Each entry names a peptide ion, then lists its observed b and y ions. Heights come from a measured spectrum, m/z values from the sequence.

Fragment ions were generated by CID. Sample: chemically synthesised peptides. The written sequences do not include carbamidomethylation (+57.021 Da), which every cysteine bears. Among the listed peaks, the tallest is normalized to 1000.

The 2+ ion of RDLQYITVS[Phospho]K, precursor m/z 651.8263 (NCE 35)
1) 272.135, int 200 [b2]
2) 314.111, int 210 [y2]
3) 338.674, int 20 [b5²⁺]
4) 385.219, int 60 [b3]
5) 395.216, int 40 [b6²⁺]
6) 395.691, int 20 [y6²⁺]
7) 413.180, int 50 [y3]
8) 445.740, int 70 [b7²⁺]
9) 459.720, int 60 [y7²⁺]
10) 495.274, int 20 [b8²⁺]
11) 513.278, int 240 [b4]
12) 514.227, int 560 [y4]
13) 573.776, int 30 [y9²⁺]
14) 578.774, int 20 [b9²⁺]
15) 627.311, int 220 [y5]
16) 676.341, int 250 [b5]
17) 789.425, int 1000 [b6]
18) 790.375, int 480 [y6]
19) 890.473, int 340 [b7]
20) 989.541, int 570 [b8]
21) 1031.517, int 190 [y8]
22) 1146.544, int 40 [y9]
23) 1156.540, int 20 [b9]

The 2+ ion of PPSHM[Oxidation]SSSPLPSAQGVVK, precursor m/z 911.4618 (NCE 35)
1) 402.271, int 100 [y4]
2) 710.830, int 100 [b14²⁺]
3) 739.341, int 400 [b15²⁺]
4) 740.303, int 300 [b7]
5) 770.893, int 200 [y15²⁺]
6) 785.452, int 900 [y8]
7) 788.875, int 500 [b16²⁺]
8) 814.409, int 200 [y16²⁺]
9) 827.335, int 200 [b8]
10) 838.409, int 400 [b17²⁺]
11) 862.935, int 300 [y17²⁺]
12) 995.588, int 400 [y10]
13) 1037.472, int 1000 [b10]
14) 1082.620, int 200 [y11]
15) 1169.652, int 100 [y12]
16) 1256.684, int 300 [y13]
17) 1292.594, int 100 [b13]
18) 1420.653, int 100 [b14]

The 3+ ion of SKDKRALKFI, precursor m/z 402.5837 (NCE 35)
1) 132.102, int 20 [y1]
2) 216.134, int 100 [b2]
3) 279.170, int 60 [y2]
4) 296.197, int 20 [y5²⁺]
5) 331.161, int 440 [b3]
6) 374.247, int 20 [y6²⁺]
7) 438.295, int 1000 [y7²⁺]
8) 464.290, int 160 [b8²⁺]
9) 495.808, int 160 [y8²⁺]
10) 520.349, int 10 [y4]
11) 537.825, int 80 [b9²⁺]
12) 559.856, int 10 [y9²⁺]

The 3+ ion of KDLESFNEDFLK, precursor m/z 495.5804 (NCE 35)
1) 147.113, int 90 [y1]
2) 243.632, int 10 [b4²⁺]
3) 244.129, int 70 [b2]
4) 260.197, int 70 [y2]
5) 261.650, int 30 [y4²⁺]
6) 287.148, int 40 [b5²⁺]
7) 326.171, int 60 [y5²⁺]
8) 357.213, int 60 [b3]
9) 360.682, int 400 [b6²⁺]
10) 383.193, int 580 [y6²⁺]
11) 407.265, int 90 [y3]
12) 417.703, int 450 [b7²⁺]
13) 456.727, int 230 [y7²⁺]
14) 482.225, int 430 [b8²⁺]
15) 486.256, int 340 [b4]
16) 500.243, int 10 [y8²⁺]
17) 522.292, int 390 [y4]
18) 539.738, int 60 [b9²⁺]
19) 564.764, int 60 [y9²⁺]
20) 573.288, int 480 [b5]
21) 613.272, int 90 [b10²⁺]
22) 621.306, int 10 [y10²⁺]
23) 651.335, int 670 [y5]
24) 669.814, int 370 [b11²⁺]
25) 720.356, int 450 [b6]
26) 765.378, int 1000 [y6]
27) 834.399, int 50 [b7]
28) 912.446, int 20 [y7]
29) 1225.537, int 10 [b10]